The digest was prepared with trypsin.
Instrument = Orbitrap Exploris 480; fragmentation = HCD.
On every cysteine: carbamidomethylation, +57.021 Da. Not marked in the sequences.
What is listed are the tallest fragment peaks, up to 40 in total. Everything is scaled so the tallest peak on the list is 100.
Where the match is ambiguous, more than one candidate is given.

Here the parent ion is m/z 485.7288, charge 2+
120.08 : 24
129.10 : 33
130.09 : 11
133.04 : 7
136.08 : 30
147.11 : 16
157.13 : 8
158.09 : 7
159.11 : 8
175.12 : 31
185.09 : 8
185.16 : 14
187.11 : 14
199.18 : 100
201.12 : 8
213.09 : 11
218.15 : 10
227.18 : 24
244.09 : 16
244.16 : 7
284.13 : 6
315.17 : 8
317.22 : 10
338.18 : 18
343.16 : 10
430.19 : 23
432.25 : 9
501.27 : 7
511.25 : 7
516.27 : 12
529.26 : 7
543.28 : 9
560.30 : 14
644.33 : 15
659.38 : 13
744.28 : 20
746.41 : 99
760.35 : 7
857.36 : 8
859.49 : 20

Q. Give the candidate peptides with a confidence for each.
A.
  ILCMDYR, 95%

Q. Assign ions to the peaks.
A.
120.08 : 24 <unknown>
129.10 : 33 <unknown>
130.09 : 11 <unknown>
133.04 : 7 <imm(C(cam))>
136.08 : 30 <imm(Y)>
147.11 : 16 <unknown>
157.13 : 8 <unknown>
158.09 : 7 <y1-NH3>
159.11 : 8 <unknown>
175.12 : 31 <y1>
185.09 : 8 <unknown>
185.16 : 14 <unknown>
187.11 : 14 <unknown>
199.18 : 100 <a2>
201.12 : 8 <unknown>
213.09 : 11 <unknown>
218.15 : 10 <unknown>
227.18 : 24 <b2>
244.09 : 16 <unknown>
244.16 : 7 <unknown>
284.13 : 6 <unknown>
315.17 : 8 <unknown>
317.22 : 10 <unknown>
338.18 : 18 <y2>
343.16 : 10 <unknown>
430.19 : 23 <unknown>
432.25 : 9 <unknown>
501.27 : 7 <unknown>
511.25 : 7 <unknown>
516.27 : 12 <unknown>
529.26 : 7 <unknown>
543.28 : 9 <unknown>
560.30 : 14 <unknown>
644.33 : 15 <unknown>
659.38 : 13 <unknown>
744.28 : 20 <y5>
746.41 : 99 <unknown>
760.35 : 7 <unknown>
857.36 : 8 <y6>
859.49 : 20 <unknown>

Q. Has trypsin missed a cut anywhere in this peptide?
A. Count: 0.

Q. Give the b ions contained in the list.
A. b2.

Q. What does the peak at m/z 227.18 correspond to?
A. The signal at m/z 227.18 corresponds to b2, namely the first 2 residues (IL), charge 1+.